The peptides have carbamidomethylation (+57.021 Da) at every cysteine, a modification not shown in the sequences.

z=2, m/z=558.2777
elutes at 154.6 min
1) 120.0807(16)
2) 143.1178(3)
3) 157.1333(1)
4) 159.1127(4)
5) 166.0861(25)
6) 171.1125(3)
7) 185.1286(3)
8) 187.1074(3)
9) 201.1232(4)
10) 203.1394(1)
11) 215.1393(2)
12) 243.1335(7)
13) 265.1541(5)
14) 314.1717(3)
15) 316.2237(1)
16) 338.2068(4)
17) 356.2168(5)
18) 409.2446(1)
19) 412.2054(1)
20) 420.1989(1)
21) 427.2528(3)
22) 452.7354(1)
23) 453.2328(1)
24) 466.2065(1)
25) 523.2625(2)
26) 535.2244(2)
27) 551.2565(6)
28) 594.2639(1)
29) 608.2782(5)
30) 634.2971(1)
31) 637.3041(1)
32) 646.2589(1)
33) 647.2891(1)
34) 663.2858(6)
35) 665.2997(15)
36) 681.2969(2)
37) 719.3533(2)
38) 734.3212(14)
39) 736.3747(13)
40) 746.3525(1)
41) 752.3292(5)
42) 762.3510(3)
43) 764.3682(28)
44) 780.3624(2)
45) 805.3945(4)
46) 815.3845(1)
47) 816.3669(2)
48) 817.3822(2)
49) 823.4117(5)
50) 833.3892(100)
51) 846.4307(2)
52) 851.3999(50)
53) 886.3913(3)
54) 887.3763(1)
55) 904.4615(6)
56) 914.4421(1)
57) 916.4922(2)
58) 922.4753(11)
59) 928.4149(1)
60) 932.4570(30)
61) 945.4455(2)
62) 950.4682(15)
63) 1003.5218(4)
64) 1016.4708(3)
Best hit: VAQDHGGVSVF
How sure: very high, 99%
Chemical formula: C49H74N14O16; Monoisotopic mass: 1114.5407 Da; Precursor error: +0.1 ppm; Share of listed intensity explained: 76%; Cleavages seen: 9 of 10; Protein match: ATP synthase subunit beta (atpD, A0A857A8Q1); Observed mass: 1114.541 Da; Specificity: one end was not made by the enzyme
Fragment assignments: 833.39 (b9-H2O) | 851.40 (b9) | 932.46 (b10-H2O) | 764.37 (b8) | 166.09 (y1) | 120.08 (F immonium) | 950.47 (b10) | 665.30 (b7) | 736.37 (a8) | 922.48 (a10) | 551.26 (b5) | 265.15 (y2) | 608.28 (b6) | 159.11 (internal VS-CO) | 171.11 (b2) | 143.12 (a2) | 187.11 (internal VS) | 1016.47 (y10) | 945.45 (y9) | 523.26 (a5) | 817.38 (y8) | 637.30 (a7) | 928.41 (y9-NH3) | 746.35 (b8-H2O) | 647.29 (b7-H2O)

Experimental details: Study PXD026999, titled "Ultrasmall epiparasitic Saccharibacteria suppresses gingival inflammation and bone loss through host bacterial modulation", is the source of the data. The sample was prepared from Schaalia odontolytica. Digestion of the proteins employed trypsin. Instrument used: Orbitrap Fusion.